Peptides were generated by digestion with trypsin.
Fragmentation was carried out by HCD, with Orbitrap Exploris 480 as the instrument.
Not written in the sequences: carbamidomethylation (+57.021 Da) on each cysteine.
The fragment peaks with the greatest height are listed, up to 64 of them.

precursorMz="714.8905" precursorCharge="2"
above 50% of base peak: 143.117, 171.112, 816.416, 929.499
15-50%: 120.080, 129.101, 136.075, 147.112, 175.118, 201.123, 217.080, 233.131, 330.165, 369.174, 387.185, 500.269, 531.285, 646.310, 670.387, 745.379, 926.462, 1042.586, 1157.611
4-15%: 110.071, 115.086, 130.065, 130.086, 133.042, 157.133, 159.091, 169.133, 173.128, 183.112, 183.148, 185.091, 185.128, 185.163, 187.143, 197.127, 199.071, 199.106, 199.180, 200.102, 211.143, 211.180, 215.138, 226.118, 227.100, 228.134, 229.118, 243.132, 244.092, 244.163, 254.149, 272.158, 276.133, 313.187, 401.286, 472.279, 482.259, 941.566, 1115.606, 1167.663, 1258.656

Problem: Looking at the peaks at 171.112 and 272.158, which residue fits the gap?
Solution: The spacing comes out at 101.046. That corresponds to threonine (T), residue mass 101.048.

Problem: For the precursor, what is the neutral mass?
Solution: By the relation M = (m/z − 1.00728) × 2, M is 1427.766 Da.

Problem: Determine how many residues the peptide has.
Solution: Residue count: 13.

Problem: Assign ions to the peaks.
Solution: 143.117 -> a(2); 157.133 -> int(IA-CO); 171.112 -> b(2); 175.118 -> y(1); 185.128 -> int(IA); 187.143 -> int(IT-CO); 197.127 -> int(IT-H2O); 199.071 -> int(TD-H2O); 201.123 -> int(DI-CO); 215.138 -> int(IT); 217.080 -> int(TD); 228.134 -> int(NL); 229.118 -> int(DI); 243.132 -> int(LE); 244.163 -> a(3); 254.149 -> b(3)-H2O; 272.158 -> b(3); 330.165 -> int(ITD); 369.174 -> b(4)-H2O; 387.185 -> b(4); 482.259 -> b(5)-H2O; 500.269 -> b(5); 531.285 -> y(4); 646.310 -> y(5); 745.379 -> y(6); 816.416 -> y(7); 929.499 -> y(8); 1042.586 -> y(9); 1157.611 -> y(10); 1258.656 -> y(11)

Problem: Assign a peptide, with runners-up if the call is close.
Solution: GITDIIAVDNLER 99%